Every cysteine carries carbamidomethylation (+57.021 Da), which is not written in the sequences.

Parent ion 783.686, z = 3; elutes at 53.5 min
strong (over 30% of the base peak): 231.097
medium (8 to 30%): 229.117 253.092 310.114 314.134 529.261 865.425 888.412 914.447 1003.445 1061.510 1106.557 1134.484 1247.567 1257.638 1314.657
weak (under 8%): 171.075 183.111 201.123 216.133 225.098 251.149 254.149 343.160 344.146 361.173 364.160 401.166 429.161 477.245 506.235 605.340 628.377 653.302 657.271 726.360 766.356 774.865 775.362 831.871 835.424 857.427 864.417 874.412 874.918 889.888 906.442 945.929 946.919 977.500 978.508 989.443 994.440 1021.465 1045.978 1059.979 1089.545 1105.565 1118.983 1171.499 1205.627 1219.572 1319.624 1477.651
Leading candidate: IDDPTDSKPEDWDKPEHIPD [highly likely, 85%]
Chemical formula: C102H149N25O39 | Explained intensity: 37% | Backbone bonds with an ion: 7 of 19 | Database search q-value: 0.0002 | Protein: Calreticulin (CALR, P27797) | Residues: 225-244 | Protein's organism: Homo sapiens | Cleavage: one end was not made by the enzyme | Residues whose order the peaks leave open: I1-D2, P4-D6, S7-K8, P9-D13, K14-H17, P19-D20
Assignments: 201.123 [a2], 229.117 [b2], 231.097 [y2], 314.134 [internal DPT], 344.146 [b3], 364.160 [internal PEH], 401.166 [internal PTDS], 429.161 [internal DDPT], 477.245 [internal PEHI], 529.261 [internal PTDSK], 657.271 [b6], 835.424 [y7], 945.929 [y16-H2O²⁺], 994.440 [b17-H2O²⁺], 1003.445 [b17²⁺], 1059.979 [b18²⁺], 1477.651 [y12]

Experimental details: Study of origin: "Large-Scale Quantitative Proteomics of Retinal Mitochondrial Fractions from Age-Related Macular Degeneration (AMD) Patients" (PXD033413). The biological source of the sample is Homo sapiens. Proteins were digested with trypsin. For these measurements the instrument was Orbitrap Fusion Lumos.